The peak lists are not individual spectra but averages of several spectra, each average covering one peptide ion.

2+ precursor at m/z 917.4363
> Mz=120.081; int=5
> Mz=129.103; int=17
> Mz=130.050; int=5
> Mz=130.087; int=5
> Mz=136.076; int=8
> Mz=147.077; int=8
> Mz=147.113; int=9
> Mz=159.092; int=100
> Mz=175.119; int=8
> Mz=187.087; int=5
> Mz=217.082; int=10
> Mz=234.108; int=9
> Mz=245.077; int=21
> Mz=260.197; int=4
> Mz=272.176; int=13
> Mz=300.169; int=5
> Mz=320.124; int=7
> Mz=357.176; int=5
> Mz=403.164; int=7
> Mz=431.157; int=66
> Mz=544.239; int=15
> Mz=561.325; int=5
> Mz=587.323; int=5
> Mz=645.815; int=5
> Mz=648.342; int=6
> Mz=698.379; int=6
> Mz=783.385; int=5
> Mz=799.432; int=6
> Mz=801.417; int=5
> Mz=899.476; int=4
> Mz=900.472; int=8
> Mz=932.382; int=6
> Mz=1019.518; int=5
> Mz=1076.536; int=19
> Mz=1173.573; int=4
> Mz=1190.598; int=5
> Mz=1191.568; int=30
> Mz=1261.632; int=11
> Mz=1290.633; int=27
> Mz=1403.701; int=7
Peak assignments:
147.113 → y1 +K
260.197 → y2 +L
561.325 → y5 +ETA
698.379 → y6 +H
799.432 → y7 +T
1019.518 → y9 +GY
1076.536 → y10 +G
1191.568 → y11 +D
1290.633 → y12 +V
645.815 → y12++
245.077 → b2 +DE
431.157 → b3 +W
544.239 → b4 +I
129.103 → y1-H2O
130.087 → y1-NH3
217.082 → a2
403.164 → a3
272.176 → internal-WI-CO
300.169 → internal-WI
136.076 → immonium Y
159.092 → immonium W
Peptide: DEWIVDGGYTHETALK, probability 99%
Modified residues: none

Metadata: The sample is from Escherichia coli. Fragmented by HCD.